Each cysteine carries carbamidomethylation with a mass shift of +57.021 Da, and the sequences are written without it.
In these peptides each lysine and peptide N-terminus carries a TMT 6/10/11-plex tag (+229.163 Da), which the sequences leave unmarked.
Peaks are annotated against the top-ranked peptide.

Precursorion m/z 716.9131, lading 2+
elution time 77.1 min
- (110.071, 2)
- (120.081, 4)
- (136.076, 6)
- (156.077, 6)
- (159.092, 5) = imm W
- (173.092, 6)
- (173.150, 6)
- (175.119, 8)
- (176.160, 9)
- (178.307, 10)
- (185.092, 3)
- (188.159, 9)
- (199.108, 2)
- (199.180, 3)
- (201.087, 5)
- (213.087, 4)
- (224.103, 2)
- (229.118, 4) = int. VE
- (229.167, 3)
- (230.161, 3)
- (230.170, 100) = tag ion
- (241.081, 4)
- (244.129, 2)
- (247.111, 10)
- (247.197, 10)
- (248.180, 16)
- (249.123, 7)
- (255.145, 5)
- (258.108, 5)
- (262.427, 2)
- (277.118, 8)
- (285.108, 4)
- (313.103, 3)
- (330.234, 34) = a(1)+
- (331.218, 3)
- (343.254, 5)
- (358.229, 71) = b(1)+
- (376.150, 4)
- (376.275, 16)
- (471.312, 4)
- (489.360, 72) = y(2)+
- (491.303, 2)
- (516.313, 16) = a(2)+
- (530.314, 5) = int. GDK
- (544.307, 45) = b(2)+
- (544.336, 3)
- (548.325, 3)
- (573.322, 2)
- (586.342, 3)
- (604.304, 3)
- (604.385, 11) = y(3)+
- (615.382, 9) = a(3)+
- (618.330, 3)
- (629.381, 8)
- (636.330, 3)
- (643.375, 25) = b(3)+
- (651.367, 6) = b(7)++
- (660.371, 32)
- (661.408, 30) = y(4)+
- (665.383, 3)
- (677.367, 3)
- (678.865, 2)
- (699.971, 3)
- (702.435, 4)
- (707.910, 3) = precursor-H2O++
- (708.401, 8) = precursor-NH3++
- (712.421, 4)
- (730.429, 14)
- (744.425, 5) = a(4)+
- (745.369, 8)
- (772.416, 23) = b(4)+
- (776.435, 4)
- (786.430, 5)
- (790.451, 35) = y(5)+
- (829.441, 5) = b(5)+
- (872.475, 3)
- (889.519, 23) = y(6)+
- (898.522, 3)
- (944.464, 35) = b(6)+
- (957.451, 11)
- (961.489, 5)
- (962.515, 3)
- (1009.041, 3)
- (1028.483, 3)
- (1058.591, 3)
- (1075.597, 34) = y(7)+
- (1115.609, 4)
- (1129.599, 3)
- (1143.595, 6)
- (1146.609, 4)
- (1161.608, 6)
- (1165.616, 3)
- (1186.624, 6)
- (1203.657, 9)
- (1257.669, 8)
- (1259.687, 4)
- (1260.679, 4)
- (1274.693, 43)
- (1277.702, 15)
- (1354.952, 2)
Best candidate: QWVEGDKL
Posterior probability: 99%
Calculated monoisotopic mass: 1431.8128 Da
Error: -0.8 ppm
Explained intensity: 57%
Bond coverage: 7 of 7
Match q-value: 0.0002
Protein: Retinol-binding protein 2 (Rbp2, Q08652)
Position in protein: 109-116
Precursor neutral mass: 1431.812 Da
Cleavage: one end was not made by the enzyme
Residues the ladder does not order: none

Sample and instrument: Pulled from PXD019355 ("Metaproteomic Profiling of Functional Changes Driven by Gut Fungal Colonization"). In terms of species, the sample is from Mus musculus. Experimental condition: material: jejunal tissue. Proteins were subjected to digestion with trypsin. The fragmentation method was HCD, and the measurements were made on Orbitrap Fusion Lumos.